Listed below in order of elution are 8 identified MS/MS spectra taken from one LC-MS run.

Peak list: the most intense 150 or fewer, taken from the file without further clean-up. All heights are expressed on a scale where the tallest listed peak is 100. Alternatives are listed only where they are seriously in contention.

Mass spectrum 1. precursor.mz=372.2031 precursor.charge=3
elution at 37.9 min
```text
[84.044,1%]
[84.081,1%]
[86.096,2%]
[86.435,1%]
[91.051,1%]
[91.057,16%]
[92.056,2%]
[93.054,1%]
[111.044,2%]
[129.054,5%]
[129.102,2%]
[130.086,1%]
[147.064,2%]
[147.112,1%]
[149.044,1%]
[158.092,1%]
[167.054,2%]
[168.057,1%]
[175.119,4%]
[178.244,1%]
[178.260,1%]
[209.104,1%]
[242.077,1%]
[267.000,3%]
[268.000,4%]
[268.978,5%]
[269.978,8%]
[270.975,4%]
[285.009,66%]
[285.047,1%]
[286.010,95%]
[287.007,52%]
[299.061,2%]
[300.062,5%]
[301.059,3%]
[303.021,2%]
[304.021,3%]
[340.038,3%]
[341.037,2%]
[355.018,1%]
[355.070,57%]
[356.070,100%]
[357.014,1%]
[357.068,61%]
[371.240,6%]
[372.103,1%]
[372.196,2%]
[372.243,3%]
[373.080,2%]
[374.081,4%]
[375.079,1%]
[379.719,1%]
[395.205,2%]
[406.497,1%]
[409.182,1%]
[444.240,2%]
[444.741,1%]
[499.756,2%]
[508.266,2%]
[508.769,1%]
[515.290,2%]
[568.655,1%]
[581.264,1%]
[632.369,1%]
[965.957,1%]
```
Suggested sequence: VQESRPGSVR 90%
Elemental formula: C45H79N17O16 | Calculated mass: 1113.5891 Da | Share of listed intensity explained: 3% | Precursor neutral mass: 1113.587 Da
Ions assigned: y1 at 175.119 | y5 at 515.290 | y9++ at 508.266 | y8++ at 444.240 | y9-NH3++ at 499.756 | y1-NH3 at 158.092 | y9++ M+1 at 508.769 | y7++ at 379.719 | imm. E-H2O at 84.044 | y8++ M+1 at 444.741

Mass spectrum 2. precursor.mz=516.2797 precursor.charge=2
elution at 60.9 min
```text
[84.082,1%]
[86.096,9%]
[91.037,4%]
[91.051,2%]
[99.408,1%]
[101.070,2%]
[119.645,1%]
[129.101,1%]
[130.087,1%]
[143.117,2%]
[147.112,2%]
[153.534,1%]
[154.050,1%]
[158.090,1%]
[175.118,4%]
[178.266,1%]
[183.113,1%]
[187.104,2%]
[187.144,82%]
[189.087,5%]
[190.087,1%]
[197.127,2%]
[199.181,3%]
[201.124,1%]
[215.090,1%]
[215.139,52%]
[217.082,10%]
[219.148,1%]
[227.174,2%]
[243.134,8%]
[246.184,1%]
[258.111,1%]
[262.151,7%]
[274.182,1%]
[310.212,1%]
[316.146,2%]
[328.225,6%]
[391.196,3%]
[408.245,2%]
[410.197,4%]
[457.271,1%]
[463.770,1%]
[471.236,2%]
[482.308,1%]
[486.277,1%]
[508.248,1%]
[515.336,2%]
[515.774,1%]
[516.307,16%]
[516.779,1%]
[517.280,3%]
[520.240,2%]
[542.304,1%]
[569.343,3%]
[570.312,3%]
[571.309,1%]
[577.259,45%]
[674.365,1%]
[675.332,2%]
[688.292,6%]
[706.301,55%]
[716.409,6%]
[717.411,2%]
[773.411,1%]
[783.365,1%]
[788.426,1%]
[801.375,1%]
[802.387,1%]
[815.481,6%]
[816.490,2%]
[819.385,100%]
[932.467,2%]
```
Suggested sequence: SEVFSHVVK 90%
Elemental formula: C47H74N12O14 | Calculated mass: 1030.5447 Da | Share of listed intensity explained: 10% | Precursor neutral mass: 1030.545 Da
Ions assigned: b2 at 217.082 | y6 at 716.409 | y3-NH3 at 328.225 | y7 at 815.481 | a2 at 189.087 | y5 at 569.343 | y1 at 147.112 | y6 M+1 at 717.411 | b3 at 316.146 | y7++ at 408.245 | y7 M+1 at 816.490 | y1-H2O at 129.101 | y1-NH3 at 130.087 | imm. K-NH3 at 84.082 | y2 at 246.184 | y4 at 482.308
Apparently also in the isolation window: TLLEGEESR [z=2] - y1 at 175.118 | b2 at 215.139 | y2 at 262.151 | y3 at 391.196 | y4 at 520.240 | y5 at 577.259 | y6 at 706.301 | y7 at 819.385 | y8 at 932.467

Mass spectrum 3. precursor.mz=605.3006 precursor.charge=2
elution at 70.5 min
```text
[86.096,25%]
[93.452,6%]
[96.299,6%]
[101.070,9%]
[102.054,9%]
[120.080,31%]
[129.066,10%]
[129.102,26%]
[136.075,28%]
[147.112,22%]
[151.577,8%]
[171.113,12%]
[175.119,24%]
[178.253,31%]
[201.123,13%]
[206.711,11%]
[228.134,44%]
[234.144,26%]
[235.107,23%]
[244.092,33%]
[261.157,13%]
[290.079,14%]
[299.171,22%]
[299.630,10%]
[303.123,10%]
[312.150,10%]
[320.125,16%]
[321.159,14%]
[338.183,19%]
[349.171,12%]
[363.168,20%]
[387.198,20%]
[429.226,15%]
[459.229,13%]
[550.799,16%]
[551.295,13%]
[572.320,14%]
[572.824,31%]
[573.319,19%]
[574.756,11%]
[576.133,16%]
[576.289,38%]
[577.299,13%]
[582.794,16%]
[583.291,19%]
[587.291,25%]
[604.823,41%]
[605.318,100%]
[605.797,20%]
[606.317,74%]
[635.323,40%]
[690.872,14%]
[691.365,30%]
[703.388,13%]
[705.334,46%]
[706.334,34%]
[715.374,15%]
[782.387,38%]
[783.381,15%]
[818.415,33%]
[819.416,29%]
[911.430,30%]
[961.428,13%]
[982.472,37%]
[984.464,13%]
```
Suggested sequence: GAVAEFGGVTC[+71.0371]K 90%
Precursor neutral mass: 1208.587 Da
Ions assigned: b3 at 228.134 | y6 at 635.323 | y7 at 782.387 | y9 at 982.472 | imm. F at 120.080 | y8 at 911.430 | y1-H2O at 129.102 | b4 at 299.171 | y1 at 147.112 | y2 at 321.159 | b2 at 129.066 | imm. E at 102.054 | a2 at 101.070

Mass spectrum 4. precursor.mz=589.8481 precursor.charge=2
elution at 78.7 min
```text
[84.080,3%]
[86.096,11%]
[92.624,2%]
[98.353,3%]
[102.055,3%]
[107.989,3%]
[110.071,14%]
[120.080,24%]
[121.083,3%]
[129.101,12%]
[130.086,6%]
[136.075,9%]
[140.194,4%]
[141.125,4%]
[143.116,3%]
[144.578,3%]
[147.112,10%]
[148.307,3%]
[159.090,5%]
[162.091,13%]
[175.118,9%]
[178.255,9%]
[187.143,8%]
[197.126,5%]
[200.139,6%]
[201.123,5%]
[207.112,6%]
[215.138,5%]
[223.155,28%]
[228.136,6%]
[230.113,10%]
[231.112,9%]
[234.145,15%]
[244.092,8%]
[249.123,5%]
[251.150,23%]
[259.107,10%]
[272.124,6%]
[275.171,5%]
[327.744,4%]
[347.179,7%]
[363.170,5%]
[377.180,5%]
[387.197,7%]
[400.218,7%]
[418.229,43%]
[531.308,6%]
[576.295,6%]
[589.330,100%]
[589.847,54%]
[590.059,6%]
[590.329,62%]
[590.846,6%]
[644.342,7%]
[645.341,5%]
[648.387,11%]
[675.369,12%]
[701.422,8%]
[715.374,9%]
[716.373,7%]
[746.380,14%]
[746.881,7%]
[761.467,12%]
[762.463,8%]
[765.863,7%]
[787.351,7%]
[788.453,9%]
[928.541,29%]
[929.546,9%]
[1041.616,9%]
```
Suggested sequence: HINLGLLPSSK 99%
Elemental formula: C53H91N15O15 | Calculated mass: 1177.6819 Da | Share of listed intensity explained: 42% | Precursor neutral mass: 1177.682 Da
Ions assigned: prec++ at 589.847 | y4 at 418.229 | y9 at 928.541 | a2 at 223.155 | b2 at 251.150 | y2 at 234.145 | imm. H at 110.071 | b7 at 761.467 | y1-H2O at 129.101 | b6 at 648.387 | imm. L/I at 86.096 | y1 at 147.112 | y10 at 1041.616 | y9 M+1 at 929.546 | y7 at 701.422 | y4-H2O at 400.218 | b3-H2O at 347.179 | internal IN-CO at 200.139 | y1-NH3 at 130.086 | y5 at 531.308 | internal PSS at 272.124 | internal IN at 228.136 | imm. K-NH3 at 84.080

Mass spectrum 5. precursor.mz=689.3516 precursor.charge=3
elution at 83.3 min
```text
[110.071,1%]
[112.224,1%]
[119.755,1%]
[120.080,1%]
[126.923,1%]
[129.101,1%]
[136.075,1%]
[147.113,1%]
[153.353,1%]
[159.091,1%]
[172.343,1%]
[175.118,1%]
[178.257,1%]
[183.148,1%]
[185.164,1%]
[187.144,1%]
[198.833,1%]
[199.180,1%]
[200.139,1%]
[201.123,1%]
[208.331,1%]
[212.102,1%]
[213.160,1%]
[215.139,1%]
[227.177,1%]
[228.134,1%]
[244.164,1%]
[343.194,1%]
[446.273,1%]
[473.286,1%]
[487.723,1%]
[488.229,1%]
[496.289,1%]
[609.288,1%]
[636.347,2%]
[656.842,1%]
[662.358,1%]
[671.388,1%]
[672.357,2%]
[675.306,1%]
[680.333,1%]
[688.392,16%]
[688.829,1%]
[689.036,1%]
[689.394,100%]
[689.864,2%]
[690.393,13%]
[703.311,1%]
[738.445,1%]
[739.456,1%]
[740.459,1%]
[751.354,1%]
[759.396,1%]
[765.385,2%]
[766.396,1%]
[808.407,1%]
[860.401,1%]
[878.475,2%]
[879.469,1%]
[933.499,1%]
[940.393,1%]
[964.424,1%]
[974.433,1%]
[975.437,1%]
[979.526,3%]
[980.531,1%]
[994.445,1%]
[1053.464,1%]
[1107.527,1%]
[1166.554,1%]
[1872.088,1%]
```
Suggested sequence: VSDKDESVNITLEYNIAR 90%
Elemental formula: C88H144N24O33 | Calculated mass: 2065.0328 Da | Share of listed intensity explained: 10% | Precursor neutral mass: 2065.033 Da
Ions assigned: y8 at 979.526 | y6 at 765.385 | y5 at 636.347 | y7 at 878.475 | b9 at 974.433 | y1 at 175.118 | y8 M+1 at 980.531 | imm. Y at 136.075 | b8 at 860.401 | b9 M+1 at 975.437 | b9++ at 487.723 | y4 at 473.286 | b9++ M+1 at 488.229

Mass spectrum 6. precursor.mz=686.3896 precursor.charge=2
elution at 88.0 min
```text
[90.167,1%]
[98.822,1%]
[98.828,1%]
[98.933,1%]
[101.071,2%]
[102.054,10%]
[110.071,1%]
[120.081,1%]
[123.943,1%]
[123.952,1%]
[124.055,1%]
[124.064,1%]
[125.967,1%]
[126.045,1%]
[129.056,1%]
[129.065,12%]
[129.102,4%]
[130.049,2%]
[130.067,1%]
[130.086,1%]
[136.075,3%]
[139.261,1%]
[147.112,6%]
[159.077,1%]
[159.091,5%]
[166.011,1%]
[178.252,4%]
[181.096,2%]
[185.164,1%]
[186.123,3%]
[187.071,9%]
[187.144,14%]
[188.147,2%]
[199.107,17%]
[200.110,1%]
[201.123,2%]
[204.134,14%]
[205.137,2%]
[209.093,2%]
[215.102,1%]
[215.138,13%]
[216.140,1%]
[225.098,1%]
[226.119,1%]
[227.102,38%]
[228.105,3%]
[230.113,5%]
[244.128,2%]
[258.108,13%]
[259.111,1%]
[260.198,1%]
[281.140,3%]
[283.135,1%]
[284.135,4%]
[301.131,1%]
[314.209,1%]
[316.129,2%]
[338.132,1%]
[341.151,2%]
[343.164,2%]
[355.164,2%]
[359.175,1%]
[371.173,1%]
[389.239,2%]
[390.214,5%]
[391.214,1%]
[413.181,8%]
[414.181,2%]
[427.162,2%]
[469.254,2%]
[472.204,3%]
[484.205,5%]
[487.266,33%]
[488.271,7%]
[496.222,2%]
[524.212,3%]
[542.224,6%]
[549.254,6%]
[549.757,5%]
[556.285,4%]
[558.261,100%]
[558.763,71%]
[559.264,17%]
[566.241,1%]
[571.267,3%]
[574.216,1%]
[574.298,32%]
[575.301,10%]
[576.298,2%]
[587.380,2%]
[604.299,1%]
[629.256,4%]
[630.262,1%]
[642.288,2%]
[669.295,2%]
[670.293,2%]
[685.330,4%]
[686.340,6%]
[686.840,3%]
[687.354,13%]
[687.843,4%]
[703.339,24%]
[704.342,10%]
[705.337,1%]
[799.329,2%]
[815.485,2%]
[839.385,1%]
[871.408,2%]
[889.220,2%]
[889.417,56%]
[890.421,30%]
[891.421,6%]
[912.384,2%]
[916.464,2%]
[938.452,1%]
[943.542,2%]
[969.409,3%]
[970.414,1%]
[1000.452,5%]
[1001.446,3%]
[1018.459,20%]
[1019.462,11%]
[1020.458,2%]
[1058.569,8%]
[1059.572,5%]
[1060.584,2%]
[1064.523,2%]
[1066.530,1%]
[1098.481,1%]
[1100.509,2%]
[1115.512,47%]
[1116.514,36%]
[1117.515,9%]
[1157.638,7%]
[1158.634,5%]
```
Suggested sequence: TLVDQEVVVELK 90%
Elemental formula: C61H106N14O21 | Calculated mass: 1370.7657 Da | Share of listed intensity explained: 10% | Precursor neutral mass: 1370.765 Da
Ions assigned: a2 at 187.144 | b2 at 215.138 | imm. E at 102.054 | y9 at 1058.569 | y10 at 1157.638 | y1 at 147.112 | y10 M+1 at 1158.634 | y9 M+1 at 1059.572 | y1-H2O at 129.102 | y7 at 815.485 | y8 at 943.542 | y9 M+2 at 1060.584 | a2 M+1 at 188.147 | y5 at 587.380 | y3 at 389.239 | imm. Q at 101.071 | y2 at 260.198 | b2 M+1 at 216.140 | b3 at 314.209 | y1-NH3 at 130.086

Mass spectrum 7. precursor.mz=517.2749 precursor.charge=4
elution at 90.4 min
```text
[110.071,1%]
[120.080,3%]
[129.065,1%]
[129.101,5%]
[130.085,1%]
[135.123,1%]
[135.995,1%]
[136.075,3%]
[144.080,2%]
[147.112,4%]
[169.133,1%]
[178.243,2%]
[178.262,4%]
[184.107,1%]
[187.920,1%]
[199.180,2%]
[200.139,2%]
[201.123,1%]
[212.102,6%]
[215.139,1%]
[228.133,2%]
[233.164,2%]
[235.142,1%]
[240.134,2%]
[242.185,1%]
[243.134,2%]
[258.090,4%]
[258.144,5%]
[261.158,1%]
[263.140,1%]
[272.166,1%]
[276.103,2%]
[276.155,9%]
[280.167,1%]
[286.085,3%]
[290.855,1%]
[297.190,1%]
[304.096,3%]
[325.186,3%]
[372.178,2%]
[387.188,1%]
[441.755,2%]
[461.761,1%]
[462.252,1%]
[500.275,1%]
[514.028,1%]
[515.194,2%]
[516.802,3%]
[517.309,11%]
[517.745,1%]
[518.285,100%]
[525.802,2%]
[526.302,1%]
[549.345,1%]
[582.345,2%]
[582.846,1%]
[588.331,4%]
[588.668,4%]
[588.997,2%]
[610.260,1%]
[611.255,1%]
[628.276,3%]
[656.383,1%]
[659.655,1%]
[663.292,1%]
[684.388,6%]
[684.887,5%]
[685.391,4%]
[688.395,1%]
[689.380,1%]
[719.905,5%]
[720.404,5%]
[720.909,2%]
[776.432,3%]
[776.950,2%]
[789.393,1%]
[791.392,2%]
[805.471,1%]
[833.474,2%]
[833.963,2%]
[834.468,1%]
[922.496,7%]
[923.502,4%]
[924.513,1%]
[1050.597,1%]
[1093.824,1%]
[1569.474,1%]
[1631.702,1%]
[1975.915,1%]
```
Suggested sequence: EC[+71.0371]PNIAGFIKPHIDEALK 90%
Precursor neutral mass: 2065.070 Da
Ions assigned: y8 at 922.496 | y12++ at 684.388 | y13++ at 719.905 | y12++ M+1 at 684.887 | y13++ M+1 at 720.404 | y1-H2O at 129.101 | y16+++ M+1 at 588.668 | y8 M+1 at 923.502 | y16+++ at 588.331 | y12++ M+2 at 685.391 | y1 at 147.112 | imm. F at 120.080 | b5 at 628.276 | b2-H2O at 286.085 | b2 at 304.096 | internal PNI at 325.186 | b4 at 515.194 | y15++ at 833.474 | y13++ M+2 at 720.909 | a2 at 276.103 | y9++ at 525.802 | y16+++ M+2 at 588.997 | y10++ at 582.345 | y8 M+2 at 924.513 | y6 at 688.395 | y8++ at 461.761 | y9 at 1050.597 | y9++ M+1 at 526.302 | y1-NH3 at 130.085 | y10++ M+1 at 582.846 | b5-H2O at 610.260 | b5-NH3 at 611.255 | imm. H at 110.071 | y2-H2O at 242.185

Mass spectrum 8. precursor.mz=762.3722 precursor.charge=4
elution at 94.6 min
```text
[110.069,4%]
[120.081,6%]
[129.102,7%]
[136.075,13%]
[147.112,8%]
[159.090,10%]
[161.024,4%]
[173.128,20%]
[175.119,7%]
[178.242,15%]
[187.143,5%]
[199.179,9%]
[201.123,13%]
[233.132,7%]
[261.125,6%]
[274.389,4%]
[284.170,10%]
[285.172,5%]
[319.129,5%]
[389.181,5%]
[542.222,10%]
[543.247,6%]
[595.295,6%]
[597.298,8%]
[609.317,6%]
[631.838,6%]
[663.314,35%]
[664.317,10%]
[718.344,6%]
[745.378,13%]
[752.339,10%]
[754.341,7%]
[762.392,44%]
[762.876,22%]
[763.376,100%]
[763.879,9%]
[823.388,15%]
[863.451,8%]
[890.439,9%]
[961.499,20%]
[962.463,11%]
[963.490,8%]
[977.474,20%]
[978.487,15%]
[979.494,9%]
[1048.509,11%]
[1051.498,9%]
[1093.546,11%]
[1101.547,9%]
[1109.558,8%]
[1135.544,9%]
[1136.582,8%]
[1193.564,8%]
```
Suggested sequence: C[+71.0371]QNSKLEAAVTQAEQQGEVALNDARC[+71.0371]K 90%
Precursor neutral mass: 3045.460 Da
Ions assigned: y5 at 663.314 | y5 M+1 at 664.317 | b21++ at 1135.544 | y19++ at 1051.498 | y7 at 890.439 | y1 at 147.112 | y1-H2O at 129.102 | y10++ at 595.295 | y6++ at 389.181

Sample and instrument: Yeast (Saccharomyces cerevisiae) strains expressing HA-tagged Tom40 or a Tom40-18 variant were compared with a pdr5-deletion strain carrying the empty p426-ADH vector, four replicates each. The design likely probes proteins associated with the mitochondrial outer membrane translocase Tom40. Conditions of this sample: organism: Saccharomyces cerevisiae. Protein cleavage by trypsin. Precursors were fragmented using HCD.